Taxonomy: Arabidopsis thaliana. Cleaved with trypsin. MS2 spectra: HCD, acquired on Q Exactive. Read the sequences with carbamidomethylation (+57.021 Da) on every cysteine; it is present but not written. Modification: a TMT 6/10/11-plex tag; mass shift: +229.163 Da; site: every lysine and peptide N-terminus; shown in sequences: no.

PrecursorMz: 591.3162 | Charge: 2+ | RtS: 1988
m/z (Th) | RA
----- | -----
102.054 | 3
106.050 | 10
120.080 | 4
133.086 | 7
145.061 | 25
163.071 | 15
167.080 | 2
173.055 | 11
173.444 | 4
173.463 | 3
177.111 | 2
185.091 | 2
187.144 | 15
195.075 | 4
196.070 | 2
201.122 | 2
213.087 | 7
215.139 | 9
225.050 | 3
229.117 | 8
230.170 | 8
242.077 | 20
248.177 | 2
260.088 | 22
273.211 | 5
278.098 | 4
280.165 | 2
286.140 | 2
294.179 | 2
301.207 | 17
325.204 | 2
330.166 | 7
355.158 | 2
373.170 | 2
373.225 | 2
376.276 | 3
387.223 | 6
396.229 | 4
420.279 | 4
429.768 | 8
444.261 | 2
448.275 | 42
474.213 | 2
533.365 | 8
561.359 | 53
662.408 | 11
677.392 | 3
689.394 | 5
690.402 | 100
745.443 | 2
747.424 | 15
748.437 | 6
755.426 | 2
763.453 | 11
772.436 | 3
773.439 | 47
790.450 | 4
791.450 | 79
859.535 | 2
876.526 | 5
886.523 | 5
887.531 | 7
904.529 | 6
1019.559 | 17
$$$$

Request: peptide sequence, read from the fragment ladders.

The neutral mass calculated from the precursor m/z 591.3162 and charge 2+ is 1180.618 Da.

Beginning at water plus a proton (19.018), read the y ions from the C-terminus:
y1 106.050: +87.032 = S
y2 163.071: +57.021 = G
y3 278.098: +115.027 = D
Intact peptide (MH+) less the final y ion: 903.53 = a gap that this step does not resolve

Start at 1.007 (a proton) and follow the b series from the N-terminus:
b1 301.207: +300.200 = A with the terminal +229.16
b2 448.275: +147.068 = F
b3 561.359: +113.084 = L/I
b4 690.402: +129.043 = E
b5 791.450: +101.048 = T
b6 904.529: +113.079 = L/I
b7 1019.559: +115.030 = D
Subtract the last b ion from the whole peptide (MH+, less water): 144.06 = perhaps G + S (order unknown)

AFLETLDGS is the matched peptide, and its calculated mass is 1180.618 Da. These steps cannot tell L from I.

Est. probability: 99%
Peak identities: 106.050: y(1)+; 163.071: y(2)+; 278.098: y(3)+; 301.207: b(1)+; 448.275: b(2)+; 561.359: b(3)+; 690.402: b(4)+; 791.450: b(5)+; 904.529: b(6)+; 1019.559: b(7)+; 145.061: y(2)-H2O+; 260.088: y(3)-H2O+; 373.170: y(4)-H2O+; 773.439: b(5)-H2O+; 886.523: b(6)-H2O+; 273.211: a(1)+; 420.279: a(2)+; 533.365: a(3)+; 662.408: a(4)+; 763.453: a(5)+; 173.055: int DG; 187.144: int TL-CO; 201.122: int LD-CO; 215.139: int TL; 229.117: int LD; 286.140: int LDG; 330.166: int TLD; 102.054: immonium E; 120.080: immonium F; 230.170: whole tag